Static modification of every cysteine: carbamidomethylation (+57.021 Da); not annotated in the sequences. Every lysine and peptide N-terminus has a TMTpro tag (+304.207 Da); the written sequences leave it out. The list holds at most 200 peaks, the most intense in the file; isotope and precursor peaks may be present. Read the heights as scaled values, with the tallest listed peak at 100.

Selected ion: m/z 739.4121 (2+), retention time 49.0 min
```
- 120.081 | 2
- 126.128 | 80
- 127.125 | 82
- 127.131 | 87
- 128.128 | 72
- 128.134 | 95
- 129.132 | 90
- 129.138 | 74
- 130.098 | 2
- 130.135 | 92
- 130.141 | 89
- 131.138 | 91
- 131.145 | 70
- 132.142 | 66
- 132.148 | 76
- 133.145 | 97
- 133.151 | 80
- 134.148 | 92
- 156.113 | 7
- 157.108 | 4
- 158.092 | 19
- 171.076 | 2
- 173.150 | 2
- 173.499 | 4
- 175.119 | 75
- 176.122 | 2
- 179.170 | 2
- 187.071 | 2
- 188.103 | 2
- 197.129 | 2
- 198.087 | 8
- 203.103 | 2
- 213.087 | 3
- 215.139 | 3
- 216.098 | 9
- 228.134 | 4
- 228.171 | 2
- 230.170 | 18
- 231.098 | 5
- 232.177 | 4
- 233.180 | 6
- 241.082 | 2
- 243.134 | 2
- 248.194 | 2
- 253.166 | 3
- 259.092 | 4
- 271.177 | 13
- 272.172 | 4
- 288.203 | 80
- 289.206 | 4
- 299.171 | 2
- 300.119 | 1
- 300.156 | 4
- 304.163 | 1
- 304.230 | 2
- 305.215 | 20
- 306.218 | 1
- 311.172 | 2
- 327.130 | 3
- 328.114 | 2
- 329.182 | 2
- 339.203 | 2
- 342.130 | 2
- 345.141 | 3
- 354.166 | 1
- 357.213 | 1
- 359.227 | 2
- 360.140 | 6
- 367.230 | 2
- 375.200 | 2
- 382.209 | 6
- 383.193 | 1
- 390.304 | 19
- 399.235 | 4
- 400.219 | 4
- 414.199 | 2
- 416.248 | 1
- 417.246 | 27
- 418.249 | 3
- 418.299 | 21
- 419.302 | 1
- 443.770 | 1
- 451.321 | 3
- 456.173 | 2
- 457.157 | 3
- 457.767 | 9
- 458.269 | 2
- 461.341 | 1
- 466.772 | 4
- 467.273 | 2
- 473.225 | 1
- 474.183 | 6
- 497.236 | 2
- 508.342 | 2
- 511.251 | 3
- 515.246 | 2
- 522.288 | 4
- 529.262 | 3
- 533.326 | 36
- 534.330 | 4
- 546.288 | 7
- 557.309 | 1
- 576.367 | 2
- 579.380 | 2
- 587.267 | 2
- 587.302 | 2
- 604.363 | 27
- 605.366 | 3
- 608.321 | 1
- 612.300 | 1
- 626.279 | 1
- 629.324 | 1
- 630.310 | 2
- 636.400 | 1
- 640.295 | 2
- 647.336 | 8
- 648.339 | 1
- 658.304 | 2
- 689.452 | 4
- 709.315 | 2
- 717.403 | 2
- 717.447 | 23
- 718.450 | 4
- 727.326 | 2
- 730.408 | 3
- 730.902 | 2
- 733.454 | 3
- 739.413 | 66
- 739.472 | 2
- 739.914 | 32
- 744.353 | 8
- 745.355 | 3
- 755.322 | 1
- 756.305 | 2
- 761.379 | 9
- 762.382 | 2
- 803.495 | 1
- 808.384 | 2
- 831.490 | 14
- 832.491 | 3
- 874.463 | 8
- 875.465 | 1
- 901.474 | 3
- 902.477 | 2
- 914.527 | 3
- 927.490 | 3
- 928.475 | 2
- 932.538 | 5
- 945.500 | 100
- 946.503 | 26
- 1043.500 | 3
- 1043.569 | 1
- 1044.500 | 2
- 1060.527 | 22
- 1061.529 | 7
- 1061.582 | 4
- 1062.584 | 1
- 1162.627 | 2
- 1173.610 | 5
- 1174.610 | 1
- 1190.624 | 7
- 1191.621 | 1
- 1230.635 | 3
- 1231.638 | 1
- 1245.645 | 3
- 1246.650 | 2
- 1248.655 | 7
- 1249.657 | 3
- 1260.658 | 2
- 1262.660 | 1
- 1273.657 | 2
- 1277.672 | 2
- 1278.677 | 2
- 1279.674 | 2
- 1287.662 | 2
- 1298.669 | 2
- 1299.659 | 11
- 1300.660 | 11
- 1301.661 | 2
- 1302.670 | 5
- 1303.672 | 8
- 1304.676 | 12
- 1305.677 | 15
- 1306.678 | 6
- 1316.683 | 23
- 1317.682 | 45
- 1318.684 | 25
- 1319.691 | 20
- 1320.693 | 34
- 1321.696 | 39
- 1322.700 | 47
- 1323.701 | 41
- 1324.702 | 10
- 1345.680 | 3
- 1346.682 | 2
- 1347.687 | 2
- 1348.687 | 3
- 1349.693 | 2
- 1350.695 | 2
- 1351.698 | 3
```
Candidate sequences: {"IDALNTEELR": "confident, 99%"}
Elemental formula: C57[13C]7H109N15[15N]2O22
Precursor error: -0.8 ppm
Explained intensity: 79%
Order not shown by the fragments: none
What each peak is: 175.12 = y1+, 288.20 = y2+, 417.25 = y3+, 546.29 = y4+, 647.34 = y5+, 761.38 = y6+, 874.46 = y7+, 945.50 = y8+, 1060.53 = y9+, 418.30 = b1+, 533.33 = b2+, 604.36 = b3+, 717.45 = b4+, 831.49 = b5+, 932.54 = b6+, 1061.58 = b7+, 1190.62 = b8+, 157.11 = y1-H2O+, 158.09 = y1-NH3+, 271.18 = y2-NH3+, 399.24 = y3-H2O+, 400.22 = y3-NH3+, 529.26 = y4-NH3+, 629.32 = y5-H2O+, 630.31 = y5-NH3+, 744.35 = y6-NH3+, 927.49 = y8-H2O+, 928.48 = y8-NH3+, 1043.50 = y9-NH3+, 914.53 = b6-H2O+, 1043.57 = b7-H2O+, 390.30 = a1+, 576.37 = a3+, 689.45 = a4+, 803.50 = a5+, 1162.63 = a8+, 730.41 = parent-H2O++, 739.41 = parent++, 187.07 = int. DA, 188.10 = int. NT-CO, 198.09 = int. NT-H2O, 203.10 = int. TE-CO, 213.09 = int. TE-H2O, 215.14 = int. EL-CO, 216.10 = int. NT, 228.13 = int. LN, 231.10 = int. TE, 241.08 = int. EE-H2O, 243.13 = int. EL, 259.09 = int. EE, 299.17 = int. ALN, 300.16 = int. DAL, 311.17 = int. LNT-H2O, 327.13 = int. NTE-H2O, 329.18 = int. LNT, 342.13 = int. TEE-H2O, 345.14 = int. NTE, 360.14 = int. TEE, 414.20 = int. DALN, 473.23 = int. TEEL, 474.18 = int. NTEE, 305.22 = tag ion, 126.13 = tag reporter, 127.13 = tag reporter, 127.13 = tag reporter, 128.13 = tag reporter, 128.13 = tag reporter, 129.13 = tag reporter, 129.14 = tag reporter, 130.14 = tag reporter, 130.14 = tag reporter, 131.14 = tag reporter, 131.15 = tag reporter, 132.14 = tag reporter, 132.15 = tag reporter, 133.15 = tag reporter, 133.15 = tag reporter, 134.15 = tag reporter, 176.12 = y1+ isotope, 289.21 = y2+ isotope, 306.22 = tag ion isotope, 418.25 = y3+ isotope, 419.30 = b1+ isotope, 534.33 = b2+ isotope, 605.37 = b3+ isotope, 648.34 = y5+ isotope, 718.45 = b4+ isotope, 739.91 = parent++ isotope, 745.36 = y6-NH3+ isotope, 762.38 = y6+ isotope, 832.49 = b5+ isotope, 875.47 = y7+ isotope, 946.50 = y8+ isotope, 1044.50 = y9-NH3+ isotope, 1061.53 = y9+ isotope, 1062.58 = b7+ isotope, 1191.62 = b8+ isotope

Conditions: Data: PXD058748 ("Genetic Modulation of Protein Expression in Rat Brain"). The sample derives from Rattus norvegicus. Conditions of this sample: material: whole brain. Cleaved with trypsin. MS instrument: Orbitrap Fusion | fragmentation: HCD.